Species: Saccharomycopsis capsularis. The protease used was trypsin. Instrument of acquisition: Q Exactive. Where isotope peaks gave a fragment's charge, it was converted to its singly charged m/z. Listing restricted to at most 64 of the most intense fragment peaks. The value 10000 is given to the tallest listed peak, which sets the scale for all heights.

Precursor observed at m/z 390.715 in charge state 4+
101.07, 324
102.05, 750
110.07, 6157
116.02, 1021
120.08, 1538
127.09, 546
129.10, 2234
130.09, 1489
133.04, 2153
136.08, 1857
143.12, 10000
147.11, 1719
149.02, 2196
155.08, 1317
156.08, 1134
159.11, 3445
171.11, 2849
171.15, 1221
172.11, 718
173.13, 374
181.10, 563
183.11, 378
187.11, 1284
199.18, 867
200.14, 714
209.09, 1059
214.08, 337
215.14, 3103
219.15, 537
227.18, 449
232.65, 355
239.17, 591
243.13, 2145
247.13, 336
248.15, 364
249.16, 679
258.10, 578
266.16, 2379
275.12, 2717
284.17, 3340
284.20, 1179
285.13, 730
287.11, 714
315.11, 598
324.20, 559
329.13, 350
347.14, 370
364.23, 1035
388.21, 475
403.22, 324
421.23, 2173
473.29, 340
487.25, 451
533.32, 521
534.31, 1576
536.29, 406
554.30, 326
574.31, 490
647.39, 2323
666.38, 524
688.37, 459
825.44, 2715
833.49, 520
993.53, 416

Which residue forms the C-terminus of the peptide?
That is lysine (K).

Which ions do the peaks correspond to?
a2 143.12
imm H 110.07
int. SV-CO 159.11
y2 284.17
int. LE-CO 215.14
b2 171.11
int. HH 275.12
y2-H2O 266.16
y5 647.39
y1-H2O 129.10
y3 421.23
imm C(cam) 133.04
int. LE 243.13
y1 147.11
y4 534.31
y1-NH3 130.09
int. PG 155.08
int. SV 187.11
b3 284.20
int. LLH 364.23
int. LL-CO 199.18
imm E 102.05
int. PGC(cam) 315.11
y5++ 324.20
int. PG-CO 127.09
y7 833.49
int. LHH 388.21
int. LL 227.18
y8 993.53
int. C(cam)SV 347.14
int. C(cam)SV-H2O 329.13
int. HH-CO 247.13
y3-H2O 403.22

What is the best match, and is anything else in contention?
{"GLLEPGC(cam)SVLLHHK": 0.99}

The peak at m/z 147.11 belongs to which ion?
The signal at m/z 147.11 is annotated y1: the last residue (K), charge 1+.

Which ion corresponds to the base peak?
The annotation at m/z 143.12 is a2, which stands for the first 2 residues (GL), charge 1+, minus CO.

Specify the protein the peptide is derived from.
26S proteasome regulatory subunit 4 homolog (DASC09_026960, A0AAV5QLB6, Saccharomycopsis crataegensis), residues 141 to 154.